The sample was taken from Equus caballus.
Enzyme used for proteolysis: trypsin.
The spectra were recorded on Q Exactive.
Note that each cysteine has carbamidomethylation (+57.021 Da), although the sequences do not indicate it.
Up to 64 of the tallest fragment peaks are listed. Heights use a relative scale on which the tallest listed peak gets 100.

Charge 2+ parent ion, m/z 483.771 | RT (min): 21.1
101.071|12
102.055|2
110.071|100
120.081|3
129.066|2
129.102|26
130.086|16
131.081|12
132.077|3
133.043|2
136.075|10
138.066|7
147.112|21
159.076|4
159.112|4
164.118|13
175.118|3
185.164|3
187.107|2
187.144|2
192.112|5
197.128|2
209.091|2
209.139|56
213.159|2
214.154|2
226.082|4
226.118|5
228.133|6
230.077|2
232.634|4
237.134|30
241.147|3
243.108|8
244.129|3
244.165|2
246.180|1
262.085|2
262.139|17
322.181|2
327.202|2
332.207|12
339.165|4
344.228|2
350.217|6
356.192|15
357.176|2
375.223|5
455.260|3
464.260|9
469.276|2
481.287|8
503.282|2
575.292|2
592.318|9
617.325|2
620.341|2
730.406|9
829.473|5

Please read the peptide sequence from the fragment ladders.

Taking the precursor at m/z 483.771 with its charge of 2+, we get a neutral mass of 965.527 Da.

Reading the y ions from the C-terminus, with water plus a proton (19.018) as the start:
y1 147.112: +128.094 = K
y2 262.139: +115.027 = D
y3 375.223: +113.084 = L/I
y4 503.282: +128.059 = Q
y5 617.325: +114.043 = N
y6 730.406: +113.081 = L/I
y7 829.473: +99.067 = V
How far from the last y ion to MH+? 137.06 = H

b ions, from the N-terminus, starting at a proton (1.007):
b2 237.134: +236.127 = a gap consistent with H + V
b3 350.217: +113.083 = L/I
b4 464.260: +114.043 = N
b5 592.318: +128.058 = Q
Delta mass, final b ion to full peptide (MH+ minus water): 356.21 = an open gap

The peptide that matches is HVLNQIDK, with a calculated mass of 965.529 Da. The mass differences alone cannot distinguish L from I.

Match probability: 99%
Identified fragments: 101.071 -> Q immonium, 110.071 -> H immonium, 129.102 -> y1-H2O, 130.086 -> y1-NH3, 147.112 -> y1, 185.164 -> int(VL-CO), 209.139 -> a2, 213.159 -> int(VL), 228.133 -> int(LN), 232.634 -> b4^2, 237.134 -> b2, 243.108 -> int(NQ), 244.129 -> y2-H2O, 262.139 -> y2, 327.202 -> int(VLN), 332.207 -> b3-H2O, 350.217 -> b3, 356.192 -> int(LNQ), 357.176 -> int(QID), 375.223 -> y3, 455.260 -> int(VLNQ), 464.260 -> b4, 469.276 -> int(LNQI), 503.282 -> y4, 575.292 -> b5-NH3, 592.318 -> b5, 617.325 -> y5, 730.406 -> y6, 829.473 -> y7